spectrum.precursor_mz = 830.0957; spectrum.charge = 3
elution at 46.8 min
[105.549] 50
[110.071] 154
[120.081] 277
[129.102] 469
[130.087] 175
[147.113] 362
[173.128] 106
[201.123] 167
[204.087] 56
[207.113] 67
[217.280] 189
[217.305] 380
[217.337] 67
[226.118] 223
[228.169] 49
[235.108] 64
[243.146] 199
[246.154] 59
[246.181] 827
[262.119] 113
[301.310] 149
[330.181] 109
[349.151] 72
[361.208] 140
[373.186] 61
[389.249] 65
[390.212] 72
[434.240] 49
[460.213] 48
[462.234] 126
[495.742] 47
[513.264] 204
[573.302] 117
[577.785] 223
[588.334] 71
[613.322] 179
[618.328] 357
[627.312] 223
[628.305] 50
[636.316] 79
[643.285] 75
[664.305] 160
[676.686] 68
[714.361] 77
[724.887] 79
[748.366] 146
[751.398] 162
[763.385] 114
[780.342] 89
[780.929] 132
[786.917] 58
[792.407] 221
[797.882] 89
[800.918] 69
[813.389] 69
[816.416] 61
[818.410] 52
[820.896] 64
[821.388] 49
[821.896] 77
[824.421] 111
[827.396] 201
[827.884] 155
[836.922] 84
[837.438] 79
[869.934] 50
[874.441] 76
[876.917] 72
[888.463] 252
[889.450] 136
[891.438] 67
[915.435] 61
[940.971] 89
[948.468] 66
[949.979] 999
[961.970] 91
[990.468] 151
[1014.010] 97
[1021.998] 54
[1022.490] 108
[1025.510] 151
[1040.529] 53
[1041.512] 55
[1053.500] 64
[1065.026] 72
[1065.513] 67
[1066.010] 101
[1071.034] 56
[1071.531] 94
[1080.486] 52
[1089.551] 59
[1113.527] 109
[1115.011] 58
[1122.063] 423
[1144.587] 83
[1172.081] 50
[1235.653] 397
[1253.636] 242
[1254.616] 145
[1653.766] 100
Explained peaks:
- 110.07: imm H
- 120.08: imm F
- 129.10: y1-H2O
- 130.09: y1-NH3
- 147.11: y1
- 173.13: a2
- 201.12: b2
- 207.11: int SF-CO
- 228.17: y2-H2O
- 235.11: int SF
- 243.15: int NK
- 246.18: y2
- 262.12: int FN
- 330.18: b3-H2O
- 349.15: int SFN
- 361.21: y3
- 390.21: int FNK
- 434.24: a4
- 462.23: b4
- 513.26: y8++
- 573.30: b5-NH3
- 577.79: b11++
- 588.33: y5
- 618.33: y10++
- 627.31: b12++
- 724.89: y13++
- 751.40: y6
- 763.39: y20+++
- 792.41: b15-NH3++
- 800.92: b15++
- 816.42: b7
- 824.42: p-NH3+++
- 836.92: y15++
- 888.46: y7
- 940.97: y17-H2O++
- 949.98: y17++
- 1014.01: y18++
- 1022.49: b9-H2O
- 1025.51: y8
- 1040.53: b9
- 1071.03: y19++
- 1071.53: y19++ 13C
- 1113.53: b20-NH3++
- 1122.06: b20++
- 1144.59: y20++
- 1235.65: y10
- 1253.64: b12
Peptide candidates: {"ISFNKPESHGGVPIHHYQVDVK": "99%"}
Mods: none | Calculated monoisotopic mass: 2487.2659 Da | Bonds covered: 15 of 21 | Protein: Neural cell adhesion molecule 2 (Ncam2, O35136) | Residues: 514-535 | Taxon: Mus musculus | Measured neutral mass: 2487.265 Da | Order not shown by the fragments: I1-S2, P6-E7, S8-H9, P13-I14, Q18-V19

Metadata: Material from Mus musculus was analysed. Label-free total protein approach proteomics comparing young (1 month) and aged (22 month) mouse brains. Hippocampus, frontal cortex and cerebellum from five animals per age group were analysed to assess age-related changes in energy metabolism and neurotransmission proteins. Brain regions lysed in SDS; MED FASP digestion with LysC then trypsin without cysteine alkylation; LC-MS/MS on Q Exactive HF; MaxQuant analysis with total protein approach quantification. Sample details: strain: C57BL/10J; extract: SDS lysate, MED FASP LysC and trypsin digest. The protease used was trypsin. Recorded with HCD fragmentation (instrument: Q Exactive HF).